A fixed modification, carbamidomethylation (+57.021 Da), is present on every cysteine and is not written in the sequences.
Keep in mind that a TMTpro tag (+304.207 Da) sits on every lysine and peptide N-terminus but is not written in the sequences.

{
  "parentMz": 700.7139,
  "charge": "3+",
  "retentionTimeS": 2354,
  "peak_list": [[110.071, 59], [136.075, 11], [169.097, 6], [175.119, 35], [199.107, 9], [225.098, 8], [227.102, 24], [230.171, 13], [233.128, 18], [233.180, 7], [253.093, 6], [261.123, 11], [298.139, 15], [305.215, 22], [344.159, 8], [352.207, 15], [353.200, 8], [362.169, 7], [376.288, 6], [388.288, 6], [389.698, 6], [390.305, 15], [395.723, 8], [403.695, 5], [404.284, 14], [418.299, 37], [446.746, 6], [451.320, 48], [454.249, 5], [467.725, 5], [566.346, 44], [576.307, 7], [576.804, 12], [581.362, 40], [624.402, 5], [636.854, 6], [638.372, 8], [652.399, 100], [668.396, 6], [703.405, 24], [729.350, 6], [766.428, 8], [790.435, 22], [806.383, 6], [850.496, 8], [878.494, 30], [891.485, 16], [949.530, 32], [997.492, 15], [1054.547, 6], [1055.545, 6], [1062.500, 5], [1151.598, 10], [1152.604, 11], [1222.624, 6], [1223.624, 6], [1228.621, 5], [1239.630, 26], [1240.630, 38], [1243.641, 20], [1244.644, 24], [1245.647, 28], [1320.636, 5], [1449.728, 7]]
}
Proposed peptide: IYAPEAPYTSHDK
Match probability: 99%
Modified residues: only the fixed ones; Precursor error: +0.7 ppm; Explained intensity: 66%; Backbone bonds with an ion: 11 of 12; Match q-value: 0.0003; Residues the ladder does not order: P4-E5
Peak labels: {"451.320": "y1", "566.346": "y2", "703.405": "y3", "352.207": "y3^2", "790.435": "y4", "395.723": "y4^2", "891.485": "y5", "1054.547": "y6", "1151.598": "y7", "576.307": "y7^2", "418.299": "b1", "581.362": "b2", "652.399": "b3", "878.494": "b5", "949.530": "b6", "390.305": "a1", "624.402": "a3", "850.496": "a5", "169.097": "internal-AP", "199.107": "internal-PE-CO", "225.098": "internal-SH", "227.102": "internal-PE", "233.128": "internal-PY-CO", "253.093": "internal-HD", "261.123": "internal-PY", "298.139": "internal-APE", "344.159": "internal-PYT-H2O", "362.169": "internal-PYT", "110.071": "imm. H", "136.075": "imm. Y", "305.215": "intact tag", "1055.545": "y6 iso1", "1152.604": "y7 iso1"}

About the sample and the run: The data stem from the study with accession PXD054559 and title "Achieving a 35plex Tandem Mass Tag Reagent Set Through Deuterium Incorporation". Organism of origin: Homo sapiens. Sample conditions: material: cells. Digestion enzyme: trypsin. Fragmentation: HCD.